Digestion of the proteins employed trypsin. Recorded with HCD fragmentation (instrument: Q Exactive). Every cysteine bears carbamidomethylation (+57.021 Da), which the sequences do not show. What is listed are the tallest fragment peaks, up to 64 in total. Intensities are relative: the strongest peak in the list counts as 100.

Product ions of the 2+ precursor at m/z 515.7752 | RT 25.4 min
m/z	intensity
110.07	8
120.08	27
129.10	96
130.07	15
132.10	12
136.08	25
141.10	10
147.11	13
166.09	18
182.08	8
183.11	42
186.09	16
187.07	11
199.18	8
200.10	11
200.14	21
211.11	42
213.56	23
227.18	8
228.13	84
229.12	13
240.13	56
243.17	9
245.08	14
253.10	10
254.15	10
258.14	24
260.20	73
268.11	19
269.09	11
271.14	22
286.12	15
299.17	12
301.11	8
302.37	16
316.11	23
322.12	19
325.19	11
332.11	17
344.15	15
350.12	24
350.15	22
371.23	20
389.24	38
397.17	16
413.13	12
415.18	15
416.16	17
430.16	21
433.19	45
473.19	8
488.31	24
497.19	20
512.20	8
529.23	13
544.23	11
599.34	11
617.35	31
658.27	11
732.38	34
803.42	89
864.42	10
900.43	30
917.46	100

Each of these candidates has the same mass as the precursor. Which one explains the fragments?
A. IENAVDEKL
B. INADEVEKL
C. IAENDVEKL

INADEVEKL (B).

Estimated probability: 0.99
Matched peaks: 132.10: y1, 186.09: int. NA, 187.07: int. AD, 200.14: a2, 211.11: b2-NH3, 228.13: b2, 229.12: int. EV, 240.13: int. EK-H2O, 243.17: y2-NH3, 245.08: int. DE, 258.14: int. EK, 260.20: y2, 299.17: b3, 301.11: int. NAD, 316.11: int. ADE, 344.15: int. DEV, 371.23: y3-H2O, 389.24: y3, 397.17: b4-NH3, 415.18: int. ADEV, 430.16: int. NADE, 473.19: int. DEVE, 488.31: y4, 599.34: y5-H2O, 617.35: y5, 732.38: y6, 803.42: y7, 900.43: y8-NH3, 917.46: y8